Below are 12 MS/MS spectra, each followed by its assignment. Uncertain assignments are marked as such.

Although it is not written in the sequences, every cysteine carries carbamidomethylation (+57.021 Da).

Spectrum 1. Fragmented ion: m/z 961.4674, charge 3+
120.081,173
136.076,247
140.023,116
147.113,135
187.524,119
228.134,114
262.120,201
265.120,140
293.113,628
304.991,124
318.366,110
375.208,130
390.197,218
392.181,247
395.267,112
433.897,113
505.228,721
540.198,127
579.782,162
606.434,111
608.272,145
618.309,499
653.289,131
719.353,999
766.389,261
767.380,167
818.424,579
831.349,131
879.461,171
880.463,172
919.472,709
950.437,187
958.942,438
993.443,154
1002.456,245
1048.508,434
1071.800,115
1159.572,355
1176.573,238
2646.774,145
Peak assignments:
immonium F: 120.081
immonium Y: 136.076
y1: 147.113
NI internal: 228.134
FN internal: 262.120
a2: 265.120
b2: 293.113
y3: 390.197
b3: 392.181
y4: 505.228
y10-H2O++: 579.782
y5: 618.309
b5: 653.289
y6: 719.353
y7: 818.424
b7: 879.461
b7 isotope: 880.463
y8: 919.472
y18-NH3++: 950.437
y18++: 958.942
y19-H2O++: 993.443
y19++: 1002.456
y9: 1048.508
y10: 1176.573
Peptide candidates:
1) YEVFNIISPSNN[Deamidated]GGNVQETVTIDNEK, probability 70%
2) YEVFNIISPSNNGGN[Deamidated]VQETVTIDNEK, probability 15%
3) YEVFNIISPSN[Deamidated]NGGNVQETVTIDNEK, probability 15%
The peaks do not settle the modification site.

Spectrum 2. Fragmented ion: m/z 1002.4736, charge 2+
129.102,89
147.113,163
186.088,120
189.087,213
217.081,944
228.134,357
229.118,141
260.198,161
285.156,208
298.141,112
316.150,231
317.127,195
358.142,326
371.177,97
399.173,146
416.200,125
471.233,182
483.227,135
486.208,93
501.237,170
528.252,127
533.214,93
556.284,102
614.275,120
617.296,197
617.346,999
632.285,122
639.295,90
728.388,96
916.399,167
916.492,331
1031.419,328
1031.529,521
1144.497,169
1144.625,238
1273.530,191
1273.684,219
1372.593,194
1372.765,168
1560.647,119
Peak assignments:
y1-H2O: 129.102
y1: 147.113
a2: 189.087
b2: 217.081
y2: 260.198
VQG internal: 285.156
b3-H2O: 298.141
b3: 316.150
QGM internal: 317.127
PME internal: 358.142
Peptide candidates:
1) SEVQGMVELN[Deamidated]GNQPMEIK, probability 65%
2) SEVQGMVELNGN[Deamidated]QPMEIK, probability 15%
3) SEVQGMVELNGNQ[Deamidated]PMEIK, probability 10%
The peaks do not settle the modification site.

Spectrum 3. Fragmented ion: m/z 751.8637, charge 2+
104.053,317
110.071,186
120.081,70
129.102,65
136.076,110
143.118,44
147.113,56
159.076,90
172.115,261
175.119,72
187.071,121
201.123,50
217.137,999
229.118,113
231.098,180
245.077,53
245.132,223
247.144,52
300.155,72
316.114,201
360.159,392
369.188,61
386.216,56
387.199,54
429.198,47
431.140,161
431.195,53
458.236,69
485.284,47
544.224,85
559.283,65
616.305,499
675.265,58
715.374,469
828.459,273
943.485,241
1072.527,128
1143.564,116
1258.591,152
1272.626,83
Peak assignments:
immonium M: 104.053
GT internal: 159.076
DA internal: 187.071
LD-CO internal: 201.123
a2: 217.137
LD internal: 229.118
y2: 231.098
ED internal: 245.077
b2: 245.132
LDA internal: 300.155
DAE internal: 316.114
b3: 360.159
y3-H2O: 369.188
GTAR internal: 386.216
y3: 387.199
LDAE internal: 429.198
DAED internal: 431.140
b4: 431.195
y4: 458.236
y5: 559.283
y6: 616.305
b6: 675.265
y7: 715.374
y8: 828.459
y9: 943.485
y10: 1072.527
y11: 1143.564
y12: 1258.591
b12: 1272.626
Peptide candidates:
1) MLDAEDIVGTARPD, probability 99%
Error: +3.1 ppm

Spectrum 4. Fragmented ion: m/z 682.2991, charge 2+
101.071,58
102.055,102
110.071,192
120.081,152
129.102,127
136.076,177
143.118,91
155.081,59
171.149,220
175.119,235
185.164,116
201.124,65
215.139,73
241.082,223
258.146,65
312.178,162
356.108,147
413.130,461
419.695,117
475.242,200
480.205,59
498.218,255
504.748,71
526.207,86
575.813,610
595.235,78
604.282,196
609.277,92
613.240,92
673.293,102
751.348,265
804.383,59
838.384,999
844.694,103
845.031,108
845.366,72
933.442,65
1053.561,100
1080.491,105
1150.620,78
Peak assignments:
immonium Q: 101.071
immonium E: 102.055
immonium H: 110.071
immonium F: 120.081
immonium Y: 136.076
y1: 175.119
IS internal: 201.124
b2: 241.082
GIS internal: 258.146
y2: 312.178
b3: 356.108
b4: 413.130
y6++: 419.695
y3: 475.242
y8++: 504.748
y4: 604.282
b6: 613.240
prec-H2O++: 673.293
y5: 751.348
y6: 838.384
Peptide candidates:
1) [Gln->pyro-Glu]-QEDGISFEYHR, probability 99%
Error: -0.3 ppm

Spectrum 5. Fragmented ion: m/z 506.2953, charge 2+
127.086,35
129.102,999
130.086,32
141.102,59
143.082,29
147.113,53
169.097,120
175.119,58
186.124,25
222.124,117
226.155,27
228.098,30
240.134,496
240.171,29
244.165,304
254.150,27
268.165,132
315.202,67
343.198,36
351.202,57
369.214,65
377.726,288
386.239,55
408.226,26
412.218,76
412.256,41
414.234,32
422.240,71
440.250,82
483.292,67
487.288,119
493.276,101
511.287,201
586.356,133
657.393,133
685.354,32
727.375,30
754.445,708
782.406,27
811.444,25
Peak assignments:
y1-H2O: 129.102
y1-NH3: 130.086
PA-CO internal: 141.102
AA internal: 143.082
y1: 147.113
PA internal: 169.097
y2-H2O: 226.155
b2-H2O: 240.134
y2: 244.165
b5-H2O++: 254.150
PAV internal: 268.165
y3: 315.202
AVTA internal: 343.198
y4-NH3: 369.214
y8++: 377.726
y4: 386.239
b4-H2O: 408.226
PAVTA internal: 440.250
y5: 487.288
PAVTAA internal: 511.287
y6: 586.356
y7: 657.393
y8: 754.445
Peptide candidates:
1) EKPAVTAAPK, probability 99%
Error: +0.0 ppm

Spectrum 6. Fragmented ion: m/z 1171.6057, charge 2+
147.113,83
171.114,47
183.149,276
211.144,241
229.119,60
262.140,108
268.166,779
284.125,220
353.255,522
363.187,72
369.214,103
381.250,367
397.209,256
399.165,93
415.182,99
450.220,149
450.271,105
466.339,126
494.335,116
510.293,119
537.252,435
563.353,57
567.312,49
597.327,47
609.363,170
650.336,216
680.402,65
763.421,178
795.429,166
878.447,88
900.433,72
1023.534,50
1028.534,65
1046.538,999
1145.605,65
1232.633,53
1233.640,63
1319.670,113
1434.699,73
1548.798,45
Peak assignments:
y1: 147.113
LG internal: 171.114
a2: 183.149
b2: 211.144
LD internal: 229.119
y2: 262.140
b3: 268.166
PAD internal: 284.125
a4: 353.255
y3: 363.187
b4: 381.250
PADI internal: 397.209
LDAD internal: 415.182
y4: 450.220
a5: 466.339
b5: 494.335
PADII internal: 510.293
y5: 537.252
PADIIS internal: 597.327
b6: 609.363
y6: 650.336
b7: 680.402
y7: 763.421
b8: 795.429
y8: 878.447
b10: 1023.534
y10-H2O: 1028.534
y10: 1046.538
y11: 1145.605
y12: 1232.633
y12 isotope: 1233.640
y13: 1319.670
y14: 1434.699
Peptide candidates:
1) PLGILDADLDSSVPADIISSTDK, probability 99%
Error: +2.9 ppm

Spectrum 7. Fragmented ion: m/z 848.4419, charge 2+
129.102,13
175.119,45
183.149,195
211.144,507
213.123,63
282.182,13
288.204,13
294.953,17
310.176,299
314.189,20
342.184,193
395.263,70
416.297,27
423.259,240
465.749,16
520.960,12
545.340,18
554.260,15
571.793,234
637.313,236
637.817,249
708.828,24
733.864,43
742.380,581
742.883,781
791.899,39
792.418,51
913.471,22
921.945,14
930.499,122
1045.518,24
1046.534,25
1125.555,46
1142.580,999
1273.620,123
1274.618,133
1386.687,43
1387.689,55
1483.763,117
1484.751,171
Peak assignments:
y1: 175.119
PL-CO internal: 183.149
PL internal: 211.144
b2: 213.123
a3: 282.182
y2: 288.204
b3: 310.176
PLM internal: 342.184
a4: 395.263
y3: 416.297
b4: 423.259
y7++: 465.749
y4: 545.340
PLMPD internal: 554.260
y9++: 571.793
y10++: 637.313
y10++ isotope: 637.817
y12-NH3++: 733.864
y12++: 742.380
y12++ isotope: 742.883
y7-NH3: 913.471
y7: 930.499
y8: 1045.518
y9-NH3: 1125.555
y9: 1142.580
y10: 1273.620
y10 isotope: 1274.618
y12: 1483.763
Peptide candidates:
1) [Acetyl]-AVPLMPDQQEEKLR, probability 99%
Error: +1.8 ppm

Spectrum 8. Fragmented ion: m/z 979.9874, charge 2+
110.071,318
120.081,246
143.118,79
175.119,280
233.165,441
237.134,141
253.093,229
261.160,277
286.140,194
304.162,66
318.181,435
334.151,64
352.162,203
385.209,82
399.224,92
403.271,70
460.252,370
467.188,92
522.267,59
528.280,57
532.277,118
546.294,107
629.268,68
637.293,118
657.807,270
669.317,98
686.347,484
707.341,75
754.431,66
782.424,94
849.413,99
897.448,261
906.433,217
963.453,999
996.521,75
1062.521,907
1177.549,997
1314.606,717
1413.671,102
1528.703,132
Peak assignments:
immonium H: 110.071
immonium F: 120.081
y1: 175.119
a2: 233.165
VH internal: 237.134
HD internal: 253.093
b2: 261.160
GID internal: 286.140
y2: 304.162
b3: 318.181
DVH internal: 352.162
GIDV internal: 385.209
LGID internal: 399.224
y4: 460.252
DVHD internal: 467.188
b5-H2O: 528.280
b5: 546.294
y12++: 657.807
y6-NH3: 669.317
y6: 686.347
y13++: 707.341
b7: 782.424
y7: 849.413
b8: 897.448
y8: 906.433
y9: 963.453
b9: 996.521
y10: 1062.521
y11: 1177.549
y12: 1314.606
y13: 1413.671
y14: 1528.703
Peptide candidates:
1) FLGIDVHDVGGYPEGVER, probability 99%
Error: +3.5 ppm

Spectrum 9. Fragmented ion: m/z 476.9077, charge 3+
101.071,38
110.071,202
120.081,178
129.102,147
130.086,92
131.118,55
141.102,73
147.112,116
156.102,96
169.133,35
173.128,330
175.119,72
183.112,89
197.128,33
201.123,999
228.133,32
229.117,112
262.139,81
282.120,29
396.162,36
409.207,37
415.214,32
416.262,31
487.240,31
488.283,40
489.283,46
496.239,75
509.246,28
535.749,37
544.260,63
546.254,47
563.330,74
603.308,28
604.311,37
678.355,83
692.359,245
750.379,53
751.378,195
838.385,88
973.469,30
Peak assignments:
immonium H: 110.071
immonium F: 120.081
y1-H2O: 129.102
y1-NH3: 130.086
y1: 147.112
PV-CO internal: 169.133
PV internal: 197.128
a2: 201.123
LN internal: 228.133
b2: 229.117
y2: 262.139
GSH internal: 282.120
NGSH internal: 396.162
y3: 409.207
y7++: 415.214
y9++: 487.240
y4: 496.239
y10-NH3++: 535.749
y10++: 544.260
PVSFD internal: 546.254
y6: 692.359
y9: 973.469
Peptide candidates:
1) DILNGSHPVSFDK, probability 99%
Error: -2.3 ppm

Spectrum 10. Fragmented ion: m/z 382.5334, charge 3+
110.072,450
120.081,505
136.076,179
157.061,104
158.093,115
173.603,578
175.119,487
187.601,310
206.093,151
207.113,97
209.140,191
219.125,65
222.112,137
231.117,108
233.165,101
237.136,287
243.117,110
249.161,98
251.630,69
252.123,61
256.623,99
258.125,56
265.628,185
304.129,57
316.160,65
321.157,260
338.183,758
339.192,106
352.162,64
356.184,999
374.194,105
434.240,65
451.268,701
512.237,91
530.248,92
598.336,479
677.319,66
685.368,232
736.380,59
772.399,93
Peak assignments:
immonium H: 110.072
immonium F: 120.081
immonium Y: 136.076
y1-NH3: 158.093
y1: 175.119
b3++: 187.601
a2: 209.140
b2-H2O: 219.125
b4-H2O++: 222.112
b4++: 231.117
b2: 237.136
b5-H2O++: 265.628
y2-NH3: 321.157
y2: 338.183
b3-H2O: 356.184
b3: 374.194
y3-NH3: 434.240
y3: 451.268
b5-H2O: 530.248
y4: 598.336
b6-H2O: 677.319
y5: 685.368
y6: 772.399
Peptide candidates:
1) HVHSSFIYR, probability 99%
Error: +0.5 ppm

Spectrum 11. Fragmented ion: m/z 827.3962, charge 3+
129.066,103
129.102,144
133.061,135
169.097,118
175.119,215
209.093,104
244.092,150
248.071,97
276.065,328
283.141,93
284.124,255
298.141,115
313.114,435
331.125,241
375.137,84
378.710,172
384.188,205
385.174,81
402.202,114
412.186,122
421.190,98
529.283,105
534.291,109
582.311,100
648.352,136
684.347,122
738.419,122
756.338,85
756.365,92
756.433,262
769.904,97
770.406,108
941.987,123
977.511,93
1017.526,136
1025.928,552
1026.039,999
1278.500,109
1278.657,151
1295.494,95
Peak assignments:
b2: 129.066
y1: 175.119
b3: 244.092
PAN internal: 283.141
b4-H2O: 313.114
b4: 331.125
y7++: 378.710
PANT internal: 384.188
b5-H2O: 412.186
Peptide candidates:
1) GADSVPANTENEVEPVDARPAADR, probability 90%
Error: +3.7 ppm

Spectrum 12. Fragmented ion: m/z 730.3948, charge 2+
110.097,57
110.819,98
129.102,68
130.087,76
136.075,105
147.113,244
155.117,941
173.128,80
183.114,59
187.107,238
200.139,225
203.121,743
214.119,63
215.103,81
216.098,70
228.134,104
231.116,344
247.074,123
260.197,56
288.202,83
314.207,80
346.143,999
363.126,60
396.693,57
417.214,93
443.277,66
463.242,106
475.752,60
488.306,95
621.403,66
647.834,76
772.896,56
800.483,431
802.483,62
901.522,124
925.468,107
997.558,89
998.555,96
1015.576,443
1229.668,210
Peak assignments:
y1-H2O: 129.102
y1-NH3: 130.087
y1: 147.113
DV-CO internal: 187.107
a2: 203.121
VN internal: 214.119
DV internal: 215.103
NT internal: 216.098
b2: 231.116
MD internal: 247.074
y2: 260.197
b3: 346.143
y4: 488.306
y7: 800.483
y8: 901.522
y9-H2O: 997.558
y9-NH3: 998.555
y9: 1015.576
y11: 1229.668
Peptide candidates:
1) VMDVNTALQEVLK, probability 99%
Error: -0.1 ppm

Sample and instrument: The sample material stems from Homo sapiens. The fragmentation method was HCD.